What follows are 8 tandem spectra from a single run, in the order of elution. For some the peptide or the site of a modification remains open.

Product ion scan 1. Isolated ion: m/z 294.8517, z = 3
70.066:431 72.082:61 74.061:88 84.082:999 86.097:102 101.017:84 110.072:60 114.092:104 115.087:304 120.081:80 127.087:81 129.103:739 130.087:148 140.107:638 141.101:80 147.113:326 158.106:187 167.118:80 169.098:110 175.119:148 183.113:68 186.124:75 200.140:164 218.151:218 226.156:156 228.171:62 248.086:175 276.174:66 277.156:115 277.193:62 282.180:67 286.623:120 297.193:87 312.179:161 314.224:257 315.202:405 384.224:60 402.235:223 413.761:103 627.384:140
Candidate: K[Propionyl]APKSPAK (confidence 55%); else KAPK[Propionyl]SPAK (confidence 30%)
Positional isomers that this scan does not fully resolve.
Species: Homo sapiens | Precursor neutral mass: 881.533 Da
Fragment annotation (top candidate):
70.07  P immonium
74.06  y1(2+)
84.08  K-NH3 immonium
129.10  y1-H2O
130.09  y1-NH3
147.11  y1
158.11  y3(2+)
200.14  y2-H2O
218.15  y2
228.17  a2
297.19  y3-H2O
315.20  y3
384.22  y4-H2O
402.24  y4
627.38  y6

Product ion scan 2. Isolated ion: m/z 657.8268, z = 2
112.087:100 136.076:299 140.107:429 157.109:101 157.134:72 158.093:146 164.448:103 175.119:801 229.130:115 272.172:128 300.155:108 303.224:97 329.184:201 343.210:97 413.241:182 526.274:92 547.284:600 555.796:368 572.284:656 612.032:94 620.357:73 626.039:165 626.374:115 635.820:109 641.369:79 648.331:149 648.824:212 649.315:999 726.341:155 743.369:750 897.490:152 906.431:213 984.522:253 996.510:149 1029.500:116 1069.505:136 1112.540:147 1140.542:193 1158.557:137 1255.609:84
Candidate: REGK[Propionyl]TDYYAR (confidence 90%)
Species: Homo sapiens | Precursor neutral mass: 1313.639 Da
Fragment annotation:
112.09  R-NH3 immonium
136.08  Y immonium
157.11  y1-H2O
158.09  y1-NH3
175.12  y1
229.13  y2-NH3
572.28  y4
648.82  prec-H2O(2+)
649.32  prec-NH3(2+)
726.34  b6-NH3
743.37  b6
906.43  b7
1029.50  y8
1069.51  b8
1112.54  a9
1140.54  b9
1158.56  y9

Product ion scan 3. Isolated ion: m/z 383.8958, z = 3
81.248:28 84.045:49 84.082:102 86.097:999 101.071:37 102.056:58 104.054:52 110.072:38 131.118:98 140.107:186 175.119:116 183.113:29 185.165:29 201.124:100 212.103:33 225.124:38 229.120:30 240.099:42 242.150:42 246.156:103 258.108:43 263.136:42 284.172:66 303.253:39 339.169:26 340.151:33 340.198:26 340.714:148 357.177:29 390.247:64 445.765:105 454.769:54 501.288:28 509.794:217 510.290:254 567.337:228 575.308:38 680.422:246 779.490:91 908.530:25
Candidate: IQEVLK[Propionyl]HAR (confidence 90%)
Species: Homo sapiens | Precursor neutral mass: 1148.666 Da
Fragment annotation:
84.05  E-H2O immonium
86.10  L/I immonium
101.07  Q immonium
102.06  E immonium
110.07  H immonium
175.12  y1
201.12  int. EV-CO
225.12  b2-NH3
229.12  int. EV
240.10  int. QE-H2O
242.15  b2
246.16  y2
258.11  int. QE
284.17  y4(2+)
339.17  int. QEV-H2O
340.71  y5(2+)
357.18  int. QEV
390.25  y6(2+)
445.77  y7-H2O(2+)
454.77  y7(2+)
509.79  y8-H2O(2+)
510.29  y8-NH3(2+)
567.34  y4
680.42  y5
779.49  y6
908.53  y7

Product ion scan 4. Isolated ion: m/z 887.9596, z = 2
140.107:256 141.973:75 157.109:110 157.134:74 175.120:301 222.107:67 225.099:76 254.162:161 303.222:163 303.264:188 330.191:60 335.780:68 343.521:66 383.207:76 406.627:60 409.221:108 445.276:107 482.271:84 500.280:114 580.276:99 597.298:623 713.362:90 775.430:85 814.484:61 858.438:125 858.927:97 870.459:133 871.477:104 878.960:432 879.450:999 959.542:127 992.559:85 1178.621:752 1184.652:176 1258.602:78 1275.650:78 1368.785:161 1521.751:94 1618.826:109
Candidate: RPEVDGEK[Propionyl]YQK[Propionyl]GTR (confidence 80%)
Precursor neutral mass: 1773.905 Da
Fragment annotation:
157.11  y1-H2O
175.12  y1
254.16  b2
383.21  b3
482.27  b4
500.28  y4-NH3
580.28  b5-NH3
597.30  b5
713.36  b11-NH3(2+)
878.96  prec-H2O(2+)
879.45  prec-NH3(2+)
992.56  y7
1178.62  y9
1258.60  b10
1275.65  y10-H2O
1521.75  y12
1618.83  y13

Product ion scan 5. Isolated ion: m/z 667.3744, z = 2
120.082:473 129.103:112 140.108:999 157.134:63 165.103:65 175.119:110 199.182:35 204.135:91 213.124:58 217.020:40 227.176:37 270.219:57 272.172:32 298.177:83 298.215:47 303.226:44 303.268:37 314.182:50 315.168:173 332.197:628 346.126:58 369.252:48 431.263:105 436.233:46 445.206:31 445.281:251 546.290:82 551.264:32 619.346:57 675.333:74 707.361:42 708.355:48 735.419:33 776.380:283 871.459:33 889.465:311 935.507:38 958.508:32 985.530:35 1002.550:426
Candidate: FK[Propionyl]LITEDVQGK (confidence 90%)
Species: Homo sapiens | Precursor neutral mass: 1332.734 Da
Fragment annotation:
120.08  F immonium
129.10  y1-H2O
199.18  int. LI-CO
204.14  y2
227.18  int. LI
270.22  int. K[Propionyl]L-CO
298.22  int. K[Propionyl]L
314.18  y3-H2O
315.17  b2-NH3
332.20  b2
346.13  int. TED
431.26  y4
436.23  y8-H2O(2+)
445.28  b3
546.29  y5
675.33  y6
776.38  y7
871.46  y8-H2O
889.47  y8
985.53  b8-NH3
1002.55  b8

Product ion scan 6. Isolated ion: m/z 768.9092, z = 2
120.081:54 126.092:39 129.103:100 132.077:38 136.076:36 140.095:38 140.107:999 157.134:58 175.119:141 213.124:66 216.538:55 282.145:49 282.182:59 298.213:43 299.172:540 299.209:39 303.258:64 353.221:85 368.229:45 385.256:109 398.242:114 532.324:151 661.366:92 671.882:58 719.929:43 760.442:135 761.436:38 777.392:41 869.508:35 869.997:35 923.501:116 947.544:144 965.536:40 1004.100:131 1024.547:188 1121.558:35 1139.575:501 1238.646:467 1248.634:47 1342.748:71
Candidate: NK[Propionyl]VDTYVEFPLR (confidence 90%)
Species: Homo sapiens | Precursor neutral mass: 1535.804 Da
Fragment annotation:
120.08  F immonium
136.08  Y immonium
175.12  y1
282.15  b2-NH3
299.17  b2
368.23  y3-NH3
385.26  y3
398.24  b3
532.32  y4
661.37  y5
760.44  y6
923.50  y7
1024.55  y8
1121.56  y9-H2O
1139.58  y9
1238.65  y10

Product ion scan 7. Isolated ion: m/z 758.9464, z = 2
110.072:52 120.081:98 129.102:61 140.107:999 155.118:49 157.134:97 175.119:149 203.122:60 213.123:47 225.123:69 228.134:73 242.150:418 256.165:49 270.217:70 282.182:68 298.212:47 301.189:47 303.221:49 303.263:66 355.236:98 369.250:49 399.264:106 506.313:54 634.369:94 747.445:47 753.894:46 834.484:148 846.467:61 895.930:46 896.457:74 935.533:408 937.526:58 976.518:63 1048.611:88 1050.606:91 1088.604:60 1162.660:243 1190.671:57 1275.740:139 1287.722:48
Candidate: GK[Propionyl]LNITSLQFK[Propionyl]R (confidence 90%)
Species: Homo sapiens | Precursor neutral mass: 1515.878 Da
Fragment annotation:
120.08  F immonium
175.12  y1
225.12  b2-NH3
228.13  int. LN
242.15  b2
270.22  int. K[Propionyl]L-CO
298.21  int. K[Propionyl]L
355.24  b3
506.31  y3
634.37  y4
747.45  y5
834.48  y6
935.53  y7
1048.61  y8
1162.66  y9
1275.74  y10

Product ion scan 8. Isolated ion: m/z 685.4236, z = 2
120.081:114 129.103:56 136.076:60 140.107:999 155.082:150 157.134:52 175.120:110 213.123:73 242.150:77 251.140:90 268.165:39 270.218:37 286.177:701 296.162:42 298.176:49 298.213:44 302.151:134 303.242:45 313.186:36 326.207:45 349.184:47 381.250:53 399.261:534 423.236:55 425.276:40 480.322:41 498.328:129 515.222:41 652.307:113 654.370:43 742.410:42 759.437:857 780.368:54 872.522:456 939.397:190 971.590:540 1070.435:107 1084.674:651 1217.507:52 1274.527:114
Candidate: TK[Propionyl]LVLPSLISSR (confidence 90%)
Species: Homo sapiens | Precursor neutral mass: 1368.833 Da
Fragment annotation:
175.12  y1
268.17  b2-H2O
270.22  int. K[Propionyl]L-CO
286.18  b2
298.18  int. LPS
298.21  int. K[Propionyl]L
349.18  y3
381.25  b3-H2O
399.26  b3
480.32  b4-H2O
498.33  b4
742.41  y7-NH3
759.44  y7
872.52  y8
971.59  y9
1084.67  y10

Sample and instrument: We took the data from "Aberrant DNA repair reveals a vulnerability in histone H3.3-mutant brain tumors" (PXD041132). Material from Homo sapiens was analysed. The sample: strain: U2OS; material: cells (histone gel bands from total extract). Enzymatic digestion was performed using trypsin. Acquisition details: instrument Q Exactive HF, fragmentation HCD.